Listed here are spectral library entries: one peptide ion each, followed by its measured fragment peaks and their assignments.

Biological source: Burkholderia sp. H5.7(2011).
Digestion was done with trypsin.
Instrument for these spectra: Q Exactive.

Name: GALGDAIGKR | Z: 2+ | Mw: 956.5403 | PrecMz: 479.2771
m/z	I	Ion
70.066	12
72.082	10
84.081	12	immonium K-NH3
86.097	100	immonium L/I
101.072	17	a2
110.072	4
120.081	5
129.066	13	b2
129.103	27
130.087	4
143.118	3	internal LG-CO
147.113	7
157.134	5	internal AL-CO
171.114	4	internal LG
175.119	18	y1
185.129	4	internal AL
186.123	4	internal GK
197.130	4
242.151	6	b3
260.197	4
286.139	6	internal LGD
330.195	3	y6++
356.231	3
357.178	3	internal ALGD
358.706	13	y7++
360.236	17	y3
415.249	25	y8++
450.770	4	y9++
473.319	10	y4
512.283	4
529.289	5
544.358	23	y5
590.314	3
602.351	5
659.385	15	y6
661.350	4
699.384	4	y7-NH3
715.437	6
716.407	56	y7
829.492	10	y8
Match confidence: confident, 99%

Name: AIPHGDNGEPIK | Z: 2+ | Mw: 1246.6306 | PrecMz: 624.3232
m/z	I	Ion
86.097	14	immonium L/I
110.072	4	immonium H
129.102	15	y1-H2O
130.086	6	y1-NH3
147.113	16	y1
148.609	3
157.134	32	a2
166.061	11
185.129	4	b2
207.124	11	internal PH-CO
207.945	19
235.119	34	internal PH
287.100	4	internal GDN
303.679	9
357.250	29	y3
402.668	3
483.736	48	y9++
488.727	77
523.257	50	y10-H2O++
532.262	100	y10++
602.830	10
657.352	6	y6
707.279	25
829.407	46	y8
830.398	11
917.409	4
966.451	14
1063.515	28	y10
Match confidence: confident, 99%

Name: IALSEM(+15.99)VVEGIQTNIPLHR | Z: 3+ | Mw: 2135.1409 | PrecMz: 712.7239
m/z	I	Ion
147.113	5
157.134	32	a2
171.113	4	internal GI
175.119	32	y1
183.113	4	internal LS-H2O
185.129	50	b2
185.165	4
199.181	9
201.124	10	internal LS
214.119	5
312.181	5	y2
364.117	12	internal SEM(+15.99)
463.185	11	internal SEM(+15.99)V
522.316	100	y4
585.333	5
635.395	11	y5
696.284	11
743.397	4
749.445	19	y6
760.390	5	b7
809.368	4
810.517	14
850.494	31	y7
859.466	5	b8
880.413	9
881.927	5
882.447	7
920.482	10
961.532	7	y8-NH3
969.531	5
978.547	30	y8
979.535	10
1045.515	5	b10
1091.621	4	y9
1097.562	5
1148.656	22	y10
1149.643	12
1277.698	23	y11
1278.675	11
1376.743	5	y12
Match confidence: confident, 99%